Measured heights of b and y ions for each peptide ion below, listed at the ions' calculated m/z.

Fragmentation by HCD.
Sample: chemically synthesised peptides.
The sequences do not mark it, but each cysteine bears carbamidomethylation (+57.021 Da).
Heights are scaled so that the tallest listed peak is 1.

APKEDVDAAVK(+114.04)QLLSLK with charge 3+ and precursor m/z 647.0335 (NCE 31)
147.113;0.42 = y1
169.097;0.17 = b2
260.197;0.19 = y2
271.134;0.08 = b5++
297.192;0.10 = b3
347.229;0.91 = y3
378.182;0.17 = b7++
413.701;0.31 = b8++
426.235;0.09 = b4
449.219;0.17 = b9++
460.313;0.45 = y4
472.300;0.53 = y7++
498.753;0.03 = b10++
521.835;0.71 = y8++
541.262;0.11 = b5
557.353;0.18 = y9++
573.397;0.40 = y5
592.872;0.15 = y10++
619.822;0.14 = b11++
640.330;0.18 = b6
650.385;0.04 = y11++
683.852;0.08 = b12++
699.919;0.03 = y12++
701.456;0.81 = y6
740.394;0.17 = b13++
755.357;0.47 = b7
796.936;0.18 = b14++
821.954;0.10 = y14++
826.394;0.62 = b8
840.452;0.07 = b15++
886.002;0.30 = y15++
897.431;1.00 = b9
934.528;0.07 = y16++
943.594;0.98 = y7
996.500;0.51 = b10
1042.662;0.37 = y8
1113.699;0.12 = y9
1184.736;0.03 = y10
1238.638;0.03 = b11
1299.763;0.03 = y11

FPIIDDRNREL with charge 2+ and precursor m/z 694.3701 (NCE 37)
132.102;0.12 = y1
245.128;0.97 = b2
344.198;0.47 = y5++
358.213;0.34 = b3
401.712;1.00 = y6++
417.246;0.11 = y3
471.297;0.09 = b4
515.767;0.18 = y8++
531.289;0.16 = y4
564.301;0.87 = b9++
586.324;0.15 = b5
620.836;0.71 = y10++
628.823;0.23 = b10++
687.390;0.29 = y5
701.350;0.16 = b6
802.417;0.11 = y6
917.444;0.16 = y7
1127.596;0.20 = b9

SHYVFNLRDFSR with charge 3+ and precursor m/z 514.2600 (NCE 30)
175.119;0.02 = y1
225.098;0.34 = b2
388.162;0.07 = b3
409.219;0.06 = y3
487.230;0.01 = b4
524.246;0.02 = y4
527.775;0.07 = y8++
577.309;0.24 = y9++
658.841;1.00 = y10++

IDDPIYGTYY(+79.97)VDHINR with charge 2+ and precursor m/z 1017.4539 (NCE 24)
175.119;0.06 = y1
289.162;0.05 = y2
344.145;0.04 = b3
441.198;0.15 = b4
539.305;0.06 = y4
554.282;0.14 = b5
717.345;0.22 = b6
740.816;0.18 = y11++
774.367;0.06 = b7
845.885;1.00 = y13++
903.398;0.44 = y14++
996.430;0.10 = y7
1260.541;0.18 = y9
1317.562;0.48 = y10
1480.626;0.22 = y11

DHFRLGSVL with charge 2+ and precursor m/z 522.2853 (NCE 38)
132.102;0.53 = y1
231.170;0.09 = y2
253.093;0.14 = b2
278.635;0.04 = b4++
363.688;0.18 = b6++
407.204;0.24 = b7++
456.738;0.03 = b8++
464.772;0.16 = y8++
556.263;0.09 = b4
644.409;0.22 = y6
726.368;0.10 = b6
791.477;1.00 = y7
813.400;0.41 = b7
912.469;0.10 = b8

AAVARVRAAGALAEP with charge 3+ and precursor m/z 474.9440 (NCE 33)
116.071;0.84 = y1
242.150;0.01 = b3
362.732;0.01 = b7++
462.280;0.01 = b10++
497.799;0.16 = b11++
554.341;0.41 = b12++
568.357;0.01 = b6
589.859;0.61 = b13++
640.875;0.51 = y13++
654.381;1.00 = b14++

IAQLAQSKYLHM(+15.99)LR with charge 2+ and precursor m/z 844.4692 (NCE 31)
175.119;0.24 = y1
185.128;0.18 = b2
288.203;0.12 = y2
313.187;1.00 = b3
426.271;0.18 = b4
435.238;0.12 = y3
497.308;0.18 = b5
572.297;0.18 = y4
631.837;0.18 = y10++
685.381;0.12 = y5
688.379;0.18 = y11++
712.399;0.12 = b7
752.409;0.29 = y12++
787.927;0.12 = y13++
848.445;0.35 = y6
976.540;0.18 = y7
1063.572;0.35 = y8
1116.641;0.12 = b10
1191.630;0.29 = y9
1262.667;0.35 = y10
1375.751;0.12 = y11

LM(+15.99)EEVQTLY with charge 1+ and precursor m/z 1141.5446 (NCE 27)
182.081;0.04 = y1
261.127;0.39 = b2
295.165;0.06 = y2
390.169;0.39 = b3
396.213;0.04 = y3
519.212;1.00 = b4
524.271;0.22 = y4
618.280;0.77 = b5
623.340;0.04 = y5
746.339;0.36 = b6
847.387;0.43 = b7
881.425;0.01 = y7
960.471;0.28 = b8

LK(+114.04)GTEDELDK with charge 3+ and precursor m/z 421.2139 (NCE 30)
147.113;0.58 = y1
178.618;0.05 = b2++
257.653;0.04 = b4++
262.140;1.00 = y2
310.150;0.07 = y5++
322.174;0.03 = b5++
356.229;0.15 = b2
375.224;0.78 = y3
413.251;0.07 = b3
425.195;0.02 = y7++
504.266;0.48 = y4
514.298;0.19 = b4
574.775;0.06 = y9++
619.293;0.95 = y5
643.341;0.12 = b5
748.336;0.36 = y6
758.368;0.14 = b6
849.384;0.05 = y7
887.411;0.05 = b7
906.405;0.35 = y8

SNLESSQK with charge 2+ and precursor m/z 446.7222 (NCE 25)
147.113;0.11 = y1
202.082;0.96 = b2
275.171;0.05 = y2
315.166;0.16 = b3
346.185;0.10 = y6++
362.203;0.12 = y3
403.206;0.04 = y7++
444.209;0.03 = b4
449.235;0.94 = y4
578.278;0.80 = y5
691.362;1.00 = y6
805.405;0.05 = y7

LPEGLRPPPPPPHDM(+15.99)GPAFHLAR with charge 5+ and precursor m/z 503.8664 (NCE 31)
175.119;0.22 = y1
211.144;0.24 = b2
246.156;0.28 = y2
248.653;0.56 = y4++
322.187;0.11 = y5++
359.240;0.80 = y3
382.227;0.06 = b7++
406.232;0.13 = y7++
430.753;0.11 = b8++
434.743;0.13 = y8++
479.279;0.11 = b9++
487.907;0.15 = y13+++
496.299;0.63 = y4
508.261;0.13 = y9++
520.258;0.22 = y14+++
552.609;0.13 = y15+++
565.774;0.24 = y10++
584.959;0.09 = y16+++
601.307;0.83 = b17+++
617.310;0.11 = y17+++
634.304;0.43 = y11++
643.367;0.19 = y5
682.830;0.98 = y12++
714.405;0.09 = y6
726.046;0.67 = y20+++
731.356;1.00 = y13++
769.060;0.63 = y21+++
779.883;0.50 = y14++
811.457;0.15 = y7
828.409;0.17 = y15++
868.479;0.28 = y8
925.462;0.06 = y17++
936.975;0.06 = b18++
1015.514;0.13 = y9
1130.541;0.11 = y10
1461.706;0.04 = y13